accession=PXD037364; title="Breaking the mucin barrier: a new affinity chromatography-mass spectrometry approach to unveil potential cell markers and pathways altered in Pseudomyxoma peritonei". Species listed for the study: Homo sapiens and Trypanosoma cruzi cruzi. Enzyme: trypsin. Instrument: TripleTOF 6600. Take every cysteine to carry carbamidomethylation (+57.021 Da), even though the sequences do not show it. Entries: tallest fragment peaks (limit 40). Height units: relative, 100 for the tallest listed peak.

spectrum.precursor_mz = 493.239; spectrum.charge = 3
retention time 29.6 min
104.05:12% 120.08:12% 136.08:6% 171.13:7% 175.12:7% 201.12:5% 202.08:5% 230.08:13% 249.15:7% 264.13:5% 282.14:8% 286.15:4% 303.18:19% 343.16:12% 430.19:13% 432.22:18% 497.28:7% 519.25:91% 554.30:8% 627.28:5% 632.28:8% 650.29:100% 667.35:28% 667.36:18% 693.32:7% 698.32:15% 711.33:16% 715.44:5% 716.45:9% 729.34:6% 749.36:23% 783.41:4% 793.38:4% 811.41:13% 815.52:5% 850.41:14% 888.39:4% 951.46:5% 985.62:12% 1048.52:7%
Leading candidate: NDLSPTTVMSEGAR (99%)
Explained intensity: 66%; Bonds covered: 11 of 13; From protein: Flavin reductase (NADPH) (BLVRB, P30043); Position in protein: 79-92; Taxon: Homo sapiens; Neutral mass: 1476.695 Da; Stretches of unproven order: N1-D2, G12-A13
Peak labels: 104.05 immonium M | 175.12 y1 | 201.12 int LS | 202.08 a2 | 230.08 b2 | 303.18 y3 | 343.16 b3 | 430.19 b4 | 432.22 y4 | 519.25 y5 | 632.28 y6-H2O | 650.29 y6 | 711.33 b7-H2O | 729.34 b7 | 749.36 y7 | 850.41 y8 | 951.46 y9 | 1048.52 y10